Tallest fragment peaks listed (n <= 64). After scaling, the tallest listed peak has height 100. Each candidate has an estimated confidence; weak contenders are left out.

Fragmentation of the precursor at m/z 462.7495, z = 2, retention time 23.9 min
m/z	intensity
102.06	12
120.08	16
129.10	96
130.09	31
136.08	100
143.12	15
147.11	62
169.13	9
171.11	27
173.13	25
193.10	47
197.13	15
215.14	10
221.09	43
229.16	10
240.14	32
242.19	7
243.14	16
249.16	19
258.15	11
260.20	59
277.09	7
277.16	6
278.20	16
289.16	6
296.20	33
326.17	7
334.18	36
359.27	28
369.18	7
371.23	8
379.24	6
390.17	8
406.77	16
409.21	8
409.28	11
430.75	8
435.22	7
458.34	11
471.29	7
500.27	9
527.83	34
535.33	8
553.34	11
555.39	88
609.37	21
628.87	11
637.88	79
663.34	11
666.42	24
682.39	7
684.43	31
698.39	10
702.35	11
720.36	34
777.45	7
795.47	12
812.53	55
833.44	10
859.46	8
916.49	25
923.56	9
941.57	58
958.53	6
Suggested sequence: M[Oxidation]EIFQKI, probability 0.35
Observed mass: 923.484 Da
Marked peaks:
- 102.06: imm. E
- 120.08: imm. F
- 242.19: y2-H2O
- 260.20: y2
- 277.09: b2
- 326.17: b3-CH4SO
- 371.23: y3-NH3
- 390.17: b3
- 430.75: precursor-CH4SO++
- 535.33: y4
- 777.45: y6

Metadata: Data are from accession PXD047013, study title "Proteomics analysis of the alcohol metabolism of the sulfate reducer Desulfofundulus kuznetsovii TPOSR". The sample derives from Desulfofundulus sp. TPOSR. Experimental condition: strain: TPOSR (DSM 110707); genome: GCF_011393055.1; material: cells; treatment: methanol (20 mM) as electron donor; time: mid-exponential phase. The sample was digested using trypsin. Spectra were recorded on Orbitrap Exploris 480 using HCD fragmentation.